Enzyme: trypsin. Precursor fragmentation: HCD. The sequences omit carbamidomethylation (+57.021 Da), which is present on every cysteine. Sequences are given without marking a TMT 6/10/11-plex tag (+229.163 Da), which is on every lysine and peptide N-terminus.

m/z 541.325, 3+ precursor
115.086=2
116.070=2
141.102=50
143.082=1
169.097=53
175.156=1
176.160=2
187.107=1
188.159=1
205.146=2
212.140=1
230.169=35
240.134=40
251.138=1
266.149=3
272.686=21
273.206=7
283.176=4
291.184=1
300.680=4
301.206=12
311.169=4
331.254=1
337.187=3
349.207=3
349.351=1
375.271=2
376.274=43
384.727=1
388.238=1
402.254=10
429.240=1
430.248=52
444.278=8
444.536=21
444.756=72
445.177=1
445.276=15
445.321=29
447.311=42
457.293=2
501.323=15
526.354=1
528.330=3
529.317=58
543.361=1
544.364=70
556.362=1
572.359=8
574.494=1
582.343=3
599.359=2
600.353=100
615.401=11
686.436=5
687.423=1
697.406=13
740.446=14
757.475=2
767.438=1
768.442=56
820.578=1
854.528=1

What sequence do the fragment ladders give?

The precursor m/z of 541.325 at charge 3+ translates to a neutral mass of 1620.953 Da.

The y ladder begins at 19.018 (water plus a proton) and is read from the C-terminus:
y1 376.274: +357.256 = K(+229.16)
y2 447.311: +71.037 = A
y3 544.364: +97.053 = P
y4 615.401: +71.037 = A
y5 686.436: +71.035 = A
y6 757.475: +71.039 = A
y7 854.528: +97.053 = P
From the end of the y ladder to the whole peptide (MH+): 767.43 = a gap, not read here

b series read N-terminus first; origin at a proton (1.007):
b1 301.206: +300.199 = A with the terminal +229.16
b2 430.248: +129.042 = E
b3 529.317: +99.069 = V
b4 600.353: +71.036 = A
b5 697.406: +97.053 = P
b6 768.442: +71.036 = A

For the matched peptide, AEVAPAPAAAPAK, the calculated mass is 1620.960 Da.

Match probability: 99%
Ion assignments:
- 115.086: int(AA-CO)
- 141.102: int(AP-CO)
- 143.082: int(AA)
- 169.097: int(AP)
- 230.169: intact tag
- 240.134: int(APA)
- 266.149: int(PAP)
- 272.686: y(3)^2
- 301.206: b(1)
- 311.169: int(APAA)
- 337.187: int(APAP)
- 376.274: y(1)
- 402.254: a(2)
- 430.248: b(2)
- 447.311: y(2)
- 501.323: a(3)
- 526.354: y(3)-H2O
- 529.317: b(3)
- 544.364: y(3)
- 572.359: a(4)
- 582.343: b(4)-H2O
- 600.353: b(4)
- 615.401: y(4)
- 686.436: y(5)
- 697.406: b(5)
- 740.446: y(6)-NH3
- 757.475: y(6)
- 768.442: b(6)
- 854.528: y(7)